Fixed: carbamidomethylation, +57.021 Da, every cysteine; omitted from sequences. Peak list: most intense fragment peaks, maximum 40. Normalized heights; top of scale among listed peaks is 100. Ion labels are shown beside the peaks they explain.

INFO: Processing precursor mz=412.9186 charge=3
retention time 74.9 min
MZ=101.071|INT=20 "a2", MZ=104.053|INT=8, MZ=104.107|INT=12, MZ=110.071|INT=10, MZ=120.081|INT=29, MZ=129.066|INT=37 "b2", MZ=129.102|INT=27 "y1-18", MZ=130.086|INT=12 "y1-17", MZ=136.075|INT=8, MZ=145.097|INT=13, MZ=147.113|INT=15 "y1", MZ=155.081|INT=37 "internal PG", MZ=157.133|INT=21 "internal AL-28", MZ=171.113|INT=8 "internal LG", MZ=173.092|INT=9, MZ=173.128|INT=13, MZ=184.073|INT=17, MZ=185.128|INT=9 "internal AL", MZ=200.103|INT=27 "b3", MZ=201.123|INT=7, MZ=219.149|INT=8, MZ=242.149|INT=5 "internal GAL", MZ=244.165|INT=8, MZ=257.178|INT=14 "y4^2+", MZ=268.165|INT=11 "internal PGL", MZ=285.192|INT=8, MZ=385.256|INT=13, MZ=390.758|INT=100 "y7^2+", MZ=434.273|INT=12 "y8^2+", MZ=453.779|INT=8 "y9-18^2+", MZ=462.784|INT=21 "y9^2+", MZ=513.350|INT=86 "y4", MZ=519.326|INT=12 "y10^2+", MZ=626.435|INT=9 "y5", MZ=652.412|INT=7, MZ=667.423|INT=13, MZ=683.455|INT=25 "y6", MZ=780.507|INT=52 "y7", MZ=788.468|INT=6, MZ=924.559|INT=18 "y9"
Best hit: AGALGSPGLPLRK (0.99)
Elemental formula: C55H97N17O15
Calculated mass: 1235.7350 Da
Error: -0.8 ppm
Bond coverage: 9 of 12
Organism: Homo sapiens
Precursor neutral mass: 1235.734 Da

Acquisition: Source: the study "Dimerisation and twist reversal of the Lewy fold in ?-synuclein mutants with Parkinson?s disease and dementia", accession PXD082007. Organism(s): Homo sapiens. Sample conditions: material: brain; extract: sarkosyl-insoluble fraction; method: label-free LC-MS/MS, Q Exactive Plus. The digestion used trypsin. How were the ions fragmented? By HCD.